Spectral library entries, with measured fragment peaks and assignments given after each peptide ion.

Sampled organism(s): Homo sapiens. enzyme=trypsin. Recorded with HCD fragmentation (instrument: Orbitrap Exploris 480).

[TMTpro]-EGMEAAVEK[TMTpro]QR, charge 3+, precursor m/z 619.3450
110.0714 40 | 112.0870 16 (R-NH3 immonium)
115.0867 12 | 116.0707 10
120.0691 5 | 120.0809 14
136.0757 14 | 158.0923 25 (y1-NH3+)
173.1499 6 | 175.1190 96 (y1+)
213.0871 8 | 226.6664 7
230.1702 43 | 232.1768 10
233.1805 17 | 245.1250 6
254.1139 7 | 272.1716 8
277.2205 5 | 289.1332 5
305.2144 38 (cleaved tag) | 306.1592 5
322.2415 6 | 323.2248 10
348.2573 8 | 362.2366 17
371.1562 7 | 376.1943 6
388.2875 16 | 398.1677 7
399.1707 9 | 402.2087 7
403.1932 8 | 405.2278 20
406.2621 15 (a1+) | 411.7025 5
420.2199 100 | 434.2574 9 (b1+)
436.2546 6 | 447.3251 6
451.3200 21 | 475.3194 21
491.2762 5 (b2+) | 493.2752 5
495.7688 6 | 518.2213 5
541.3309 9 | 548.3173 16
569.3253 7 | 572.2662 5
586.8094 35 | 605.3936 6
606.3601 31 | 615.2742 10
622.3182 9 (b3+) | 632.2999 15
711.4016 5 | 711.8898 6 (y10++)
751.3615 12 (b4+) | 763.3394 7
767.3904 15 | 818.4399 10
822.3998 8 (b5+) | 832.3892 6
848.4470 13 | 850.4547 12
893.4375 13 (b6+) | 1000.4703 5
1005.4849 5 | 1011.4750 10
1012.4750 25 | 1014.4775 16
1015.4882 18 | 1016.4926 20
1017.4925 32 | 1034.6288 8 (y6+)
1045.5151 6 | 1059.5005 6
1063.5060 5 | 1065.5148 7
1076.5176 19 | 1077.5177 44
1080.5210 22 | 1081.5264 23
1082.5330 39 | 1105.6669 7 (y7+)
1234.7039 8 (y8+) | 1262.6355 6
1268.6522 8 | 1422.7715 5 (y10+)
1470.7810 6 | 1517.7356 7
1528.7556 5 | 1533.7476 11
1535.7455 21 | 1539.7695 9
1541.7725 16 | 1543.7697 18
1545.7769 26 | 1547.7789 19
Confidence: confident

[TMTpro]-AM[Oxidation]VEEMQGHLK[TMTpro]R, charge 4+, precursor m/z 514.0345
110.0714 38 (H immonium) | 112.0870 3 (R-NH3 immonium)
113.0710 2 | 116.0707 2
120.0809 5 | 136.0758 5
157.1086 2 (y1-H2O+) | 158.0926 3 (y1-NH3+)
167.0817 2 | 167.0928 2 (int. GH-CO)
173.1498 2 | 175.1191 21 (y1+)
188.6295 2 | 195.0876 3 (int. GH)
201.1230 2 (int. VE-CO) | 229.1185 3 (int. VE)
230.1481 2 | 230.1704 9
231.0974 2 (int. EE-CO) | 232.1771 2
233.1804 5 | 241.0817 3 (int. EE-H2O)
248.1942 2 | 259.0927 3 (int. EE)
262.1471 10 | 265.1834 2
265.6848 23 | 288.2025 2
304.2130 2 (y2++) | 305.2146 21 (cleaved tag)
322.2413 2 | 323.2252 8
330.2063 2 | 344.2031 4
348.2569 10 (a1+) | 375.2481 5
376.2517 100 (b1+) | 388.2880 8
420.2418 3 | 429.2849 2 (y4++)
431.2936 3 | 432.2656 2
451.3195 5 | 457.7962 6 (y5++)
459.2886 19 (b2-CH4SO+) | 521.8261 9 (y6++)
522.2854 3 | 523.2869 51 (b2+)
530.3626 4 | 536.8194 2
558.3568 5 (b3-CH4SO+) | 587.3456 10 (y7++)
590.3943 2 (y2-NH3+) | 594.3596 5 (a3+)
622.3555 15 (b3+) | 636.2773 2
642.8624 2 (y8-H2O++) | 643.3638 2 (y8-H2O++ 13C)
651.8671 11 (y8++) | 687.3998 3 (b4-CH4SO+)
692.4202 2 | 693.4057 2
694.2611 2 | 707.3819 4 (y9-H2O++)
716.3882 7 (y9++) | 751.3988 4 (b4+)
765.9230 2 (y10++) | 816.4403 2 (b5-CH4SO+)
870.5023 2 | 880.4407 2 (b5+)
882.5091 2 | 885.5181 2
886.5236 2 | 914.5855 2 (y5+)
1013.5477 4 | 1016.5622 2
1017.5645 2 | 1018.5645 4
1124.5768 2 | 1128.5927 2
1130.5895 3 | 1141.5895 3
1142.5911 6 | 1145.6018 4
1146.6055 5 | 1147.6088 7
1218.6812 2 | 1219.6633 2
1228.7272 2 | 1229.6938 2
1231.6884 2 | 1252.6270 2
1253.6189 3 | 1256.6277 2
1258.6385 4 | 1271.6324 3
1274.6426 3 | 1275.6487 3
1276.6493 4 | 1277.6548 5
Confidence: confident

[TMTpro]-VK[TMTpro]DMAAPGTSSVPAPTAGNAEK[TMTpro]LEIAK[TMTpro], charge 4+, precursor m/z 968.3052
110.0714 12 | 136.0760 13
141.1025 17 (int. AP-CO) | 155.0818 18 (int. PG)
169.0974 24 (int. AP) | 173.1497 9
175.1189 28 | 179.1699 10
181.0972 9 (int. PT-H2O) | 199.1078 17 (int. PT)
226.6618 9 | 226.6704 9
230.1703 61 | 232.1769 12
233.1806 41 | 238.1190 11 (int. PGT-H2O)
252.1354 8 | 256.1295 20 (int. PGT)
305.2147 45 (cleaved tag) | 325.1508 13
376.2892 10 (a1+) | 388.2870 22
394.1716 9 | 404.2826 29 (b1+)
412.1828 22 | 424.1826 10
430.1930 9 (int. PGTSS) | 433.2726 9
451.3201 53 (y1+) | 476.3095 46 (b3++)
493.2400 8 | 501.2677 12
511.2518 15 | 522.3580 39 (y2+)
541.8293 29 (b4++) | 554.8704 19
563.3520 11 | 577.3483 65 (b5++)
598.8708 22 | 612.3671 11
612.8669 100 (b6++) | 635.4415 22 (y3+)
650.7236 8 (y13+++) | 655.9402 10
674.4078 10 (y14+++) | 689.9052 16 (b8++)
740.4266 18 (b9++) | 746.9360 10
764.4871 22 (y4+) | 774.9382 16 (b10-H2O++)
775.4428 18 (b10-H2O++ 13C) | 783.9435 15 (b10++)
809.4493 11 | 809.9503 13
813.4651 17 | 818.4541 55 (b11-H2O++)
827.4581 26 (b11++) | 841.0107 12 (y10++)
863.4971 10 | 867.9922 14 (b12-H2O++)
868.4890 21 (b12-NH3++) | 877.5681 23 (y5+)
898.0197 8 | 910.0144 8
927.5472 8 | 951.5356 7
951.6087 25 (b3+) | 964.4848 12
975.5799 41 (y13++) | 1011.0908 9 (y14++)
1051.1201 8 (y15-NH3++) | 1059.6257 54 (y15++)
1063.5883 9 | 1064.5889 16
1066.6000 10 | 1068.6019 10
1069.6069 10 | 1082.6521 16 (b4+)
1108.7360 8 | 1117.6204 8
1153.6884 45 (b5+) | 1196.7340 11 (a6+)
1224.7281 64 (b6+) | 1230.7048 10
1241.6897 8 | 1304.6284 10
1316.7288 8 | 1355.7739 13
1483.8246 8 | 1500.8248 9
1790.0228 8 | 1791.0292 14
1795.0381 10 | 1796.0444 14
1946.1138 8 | 1958.1144 9
1963.1171 10 | 1964.1290 15
2468.8850 10 | 3853.7515 12
Confidence: confident